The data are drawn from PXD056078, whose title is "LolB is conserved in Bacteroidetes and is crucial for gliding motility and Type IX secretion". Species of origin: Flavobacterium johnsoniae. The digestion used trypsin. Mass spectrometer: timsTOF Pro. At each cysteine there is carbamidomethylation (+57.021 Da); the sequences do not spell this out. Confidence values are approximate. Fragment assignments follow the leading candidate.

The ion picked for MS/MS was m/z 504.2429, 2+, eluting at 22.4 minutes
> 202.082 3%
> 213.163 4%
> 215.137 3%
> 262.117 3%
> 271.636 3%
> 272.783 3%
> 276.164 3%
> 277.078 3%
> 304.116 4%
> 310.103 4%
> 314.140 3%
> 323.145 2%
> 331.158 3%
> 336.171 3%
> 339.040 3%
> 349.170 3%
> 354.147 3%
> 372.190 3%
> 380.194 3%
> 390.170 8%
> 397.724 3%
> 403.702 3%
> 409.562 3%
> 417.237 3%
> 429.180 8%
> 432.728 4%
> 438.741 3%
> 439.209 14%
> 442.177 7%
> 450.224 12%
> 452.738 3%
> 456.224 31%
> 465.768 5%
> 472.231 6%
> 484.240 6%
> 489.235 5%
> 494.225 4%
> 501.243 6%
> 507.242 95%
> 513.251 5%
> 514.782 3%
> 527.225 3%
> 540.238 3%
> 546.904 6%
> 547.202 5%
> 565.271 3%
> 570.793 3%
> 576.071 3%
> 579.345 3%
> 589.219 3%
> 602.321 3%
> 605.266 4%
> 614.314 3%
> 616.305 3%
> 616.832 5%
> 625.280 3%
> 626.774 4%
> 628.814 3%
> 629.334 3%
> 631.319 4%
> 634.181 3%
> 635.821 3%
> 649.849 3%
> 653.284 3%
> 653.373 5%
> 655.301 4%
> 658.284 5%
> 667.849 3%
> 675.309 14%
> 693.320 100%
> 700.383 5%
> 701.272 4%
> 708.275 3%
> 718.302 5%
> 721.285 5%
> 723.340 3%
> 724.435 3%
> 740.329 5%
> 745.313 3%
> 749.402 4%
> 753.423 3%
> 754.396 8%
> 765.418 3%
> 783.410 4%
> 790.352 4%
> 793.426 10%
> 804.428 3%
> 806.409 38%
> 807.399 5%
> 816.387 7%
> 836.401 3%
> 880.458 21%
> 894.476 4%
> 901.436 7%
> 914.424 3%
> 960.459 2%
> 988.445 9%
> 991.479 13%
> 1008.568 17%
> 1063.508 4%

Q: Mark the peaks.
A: 202.08 (b2); 304.12 (int TDS); 331.16 (y3-H2O); 349.17 (y3); 403.70 (y7 2+); 450.22 (y4); 489.24 (y5-H2O); 501.24 (b4); 507.24 (y5); 675.31 (y6-H2O); 693.32 (y6); 806.41 (y7)

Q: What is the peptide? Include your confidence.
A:
* SNLWGTDSK (confident, 99%)

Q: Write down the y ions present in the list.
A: y3, y4, y5, y6 and y7.

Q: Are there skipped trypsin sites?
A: Missed cleavages: none.

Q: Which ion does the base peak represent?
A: What appears at m/z 693.320 is y6, namely the last 6 residues (WGTDSK), charge 1+.